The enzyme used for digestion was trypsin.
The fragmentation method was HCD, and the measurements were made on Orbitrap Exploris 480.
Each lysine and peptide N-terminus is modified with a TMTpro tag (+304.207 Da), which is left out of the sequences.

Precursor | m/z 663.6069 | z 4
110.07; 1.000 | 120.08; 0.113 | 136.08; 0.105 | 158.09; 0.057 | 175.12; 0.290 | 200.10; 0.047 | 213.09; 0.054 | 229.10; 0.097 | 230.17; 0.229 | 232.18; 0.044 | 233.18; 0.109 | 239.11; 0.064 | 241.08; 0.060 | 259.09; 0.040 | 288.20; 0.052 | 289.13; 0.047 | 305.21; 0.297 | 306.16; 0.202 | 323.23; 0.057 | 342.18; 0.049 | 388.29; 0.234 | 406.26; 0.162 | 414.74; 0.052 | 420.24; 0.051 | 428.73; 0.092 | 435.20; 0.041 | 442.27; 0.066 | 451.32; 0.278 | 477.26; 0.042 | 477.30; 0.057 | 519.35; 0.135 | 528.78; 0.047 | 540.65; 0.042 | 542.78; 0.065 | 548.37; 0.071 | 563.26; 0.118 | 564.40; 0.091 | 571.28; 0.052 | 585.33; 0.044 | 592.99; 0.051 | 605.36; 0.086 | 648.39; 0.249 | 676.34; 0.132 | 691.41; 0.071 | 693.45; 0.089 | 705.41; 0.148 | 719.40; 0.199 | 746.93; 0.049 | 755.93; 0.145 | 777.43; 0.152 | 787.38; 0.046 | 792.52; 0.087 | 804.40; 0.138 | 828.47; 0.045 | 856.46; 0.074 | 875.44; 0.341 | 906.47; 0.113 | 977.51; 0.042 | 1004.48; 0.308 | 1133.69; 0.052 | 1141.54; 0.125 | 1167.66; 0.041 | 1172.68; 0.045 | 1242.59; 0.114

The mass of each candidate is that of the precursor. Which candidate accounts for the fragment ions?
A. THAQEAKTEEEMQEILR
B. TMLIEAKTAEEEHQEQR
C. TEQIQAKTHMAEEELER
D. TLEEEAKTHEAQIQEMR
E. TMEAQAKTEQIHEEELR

(D)
The counts of b and y ions that match are 3 for A, 2 for B, 3 for C, 20 for D and 3 for E.

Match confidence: 0.99
Annotated peaks:
immonium H	110.07
y1-NH3	158.09
y1	175.12
int AQ	200.10
int TH	239.11
int EE-H2O	241.08
int EE	259.09
y2-NH3	289.13
intact tag	305.21
y2	306.16
b1	406.26
y3	435.20
b2	519.35
y4	563.26
y9++	571.28
b10+++	592.99
b3	648.39
y5	676.34
b7++	705.41
b8-H2O++	746.93
b8++	755.93
b4	777.43
y6-NH3	787.38
y6	804.40
y7	875.44
b5	906.47
b6	977.51
y8	1004.48
y9	1141.54
y10	1242.59